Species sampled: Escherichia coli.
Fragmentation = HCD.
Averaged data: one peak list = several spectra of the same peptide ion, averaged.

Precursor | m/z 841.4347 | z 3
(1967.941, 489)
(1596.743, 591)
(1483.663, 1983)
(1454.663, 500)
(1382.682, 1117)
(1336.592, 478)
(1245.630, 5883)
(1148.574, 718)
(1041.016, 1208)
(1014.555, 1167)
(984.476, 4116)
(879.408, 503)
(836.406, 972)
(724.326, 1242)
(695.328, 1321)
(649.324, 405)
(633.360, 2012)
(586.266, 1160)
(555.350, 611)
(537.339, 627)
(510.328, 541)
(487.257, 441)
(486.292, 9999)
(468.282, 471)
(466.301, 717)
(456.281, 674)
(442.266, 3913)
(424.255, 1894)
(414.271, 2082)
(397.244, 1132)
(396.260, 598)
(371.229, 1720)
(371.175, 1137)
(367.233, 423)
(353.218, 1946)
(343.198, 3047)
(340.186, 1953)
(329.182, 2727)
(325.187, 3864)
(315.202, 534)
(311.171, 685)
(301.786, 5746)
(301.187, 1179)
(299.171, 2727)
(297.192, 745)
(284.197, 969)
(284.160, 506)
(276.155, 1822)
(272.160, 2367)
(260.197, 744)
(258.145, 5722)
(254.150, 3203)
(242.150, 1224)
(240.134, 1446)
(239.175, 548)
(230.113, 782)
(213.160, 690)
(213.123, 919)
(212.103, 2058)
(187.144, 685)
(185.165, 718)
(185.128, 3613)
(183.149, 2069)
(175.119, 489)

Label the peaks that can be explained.
- y2, 276.16
- y4, 486.29
- y5, 633.36
- y10, 1148.57
- y11, 1245.63
- y12, 1382.68
- y15^2, 879.41
- y17, 1967.94
- y17^2, 984.48
- y18^2, 1041.02
- b2, 185.13
- b3, 272.16
- b4, 343.20
- b5, 442.27
- b6, 555.35
- y2-H2O, 258.15
- y3-H2O, 371.23
- y4-H2O, 468.28
- b3-H2O, 254.15
- b4-H2O, 325.19
- b5-H2O, 424.26
- b6-H2O, 537.34
- a4, 315.20
- a5, 414.27
- internal-VL-CO, 185.17
- internal-ASA-H2O, 212.10
- internal-VL, 213.16
- internal-ASA, 230.11
- internal-AVL, 284.20
- internal-ASAV, 329.18
- internal-PLE, 340.19
- internal-PLC(cam), 371.18
- internal-FPLE, 487.26
- internal-PLC(cam)SQ, 586.27

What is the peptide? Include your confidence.
LASAVLPLC(cam)SQHPGQC(cam)GLFPLEK
Certainty: near certain, 99%

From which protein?
Cardiolipin synthase C (clsC, P75919), residues 4 to 26.